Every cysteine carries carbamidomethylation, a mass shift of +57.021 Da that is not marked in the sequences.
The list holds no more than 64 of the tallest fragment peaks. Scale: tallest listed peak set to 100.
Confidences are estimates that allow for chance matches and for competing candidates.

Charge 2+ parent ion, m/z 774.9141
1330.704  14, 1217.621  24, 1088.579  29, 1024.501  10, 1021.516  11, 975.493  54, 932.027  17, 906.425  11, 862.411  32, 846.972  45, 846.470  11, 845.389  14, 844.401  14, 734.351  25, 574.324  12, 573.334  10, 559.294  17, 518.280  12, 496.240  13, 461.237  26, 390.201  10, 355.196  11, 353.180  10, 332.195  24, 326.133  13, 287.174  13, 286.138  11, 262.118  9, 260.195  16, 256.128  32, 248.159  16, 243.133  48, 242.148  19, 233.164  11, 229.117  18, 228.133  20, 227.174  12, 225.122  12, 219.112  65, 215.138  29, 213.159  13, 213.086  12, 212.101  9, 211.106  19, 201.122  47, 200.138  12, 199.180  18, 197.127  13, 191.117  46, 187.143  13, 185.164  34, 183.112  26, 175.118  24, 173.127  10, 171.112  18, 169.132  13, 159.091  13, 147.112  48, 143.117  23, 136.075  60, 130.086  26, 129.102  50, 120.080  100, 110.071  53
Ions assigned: 147.112 y1 | 260.195 y2 | 518.280 y4 | 734.351 y6 | 862.411 y7 | 975.493 y8 | 1088.579 y9 | 1217.621 y10 | 1330.704 y11 | 219.112 b2 | 332.195 b3 | 461.237 b4 | 574.324 b5 | 129.102 y1-18 | 130.086 y1-17 | 844.401 y7-18 | 845.389 y7-17 | 191.117 a2 | 390.201 int. FLE | 120.080 immonium F
Ranked matches: {"AFLELLQTDEEIK": "99%"}
Modifications: none; Precursor error: +3.5 ppm; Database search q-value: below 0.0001; Species: Sparus aurata; Neutral mass: 1547.814 Da; Order taken from the database: A1-F2, T8-D9

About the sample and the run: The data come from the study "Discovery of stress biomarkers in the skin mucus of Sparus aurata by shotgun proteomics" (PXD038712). The sample was sourced from Sparus aurata. The sample: material: skin mucus; treatment: hypoxia. The peptides come from proteins digested with trypsin. Analysis was carried out on Q Exactive.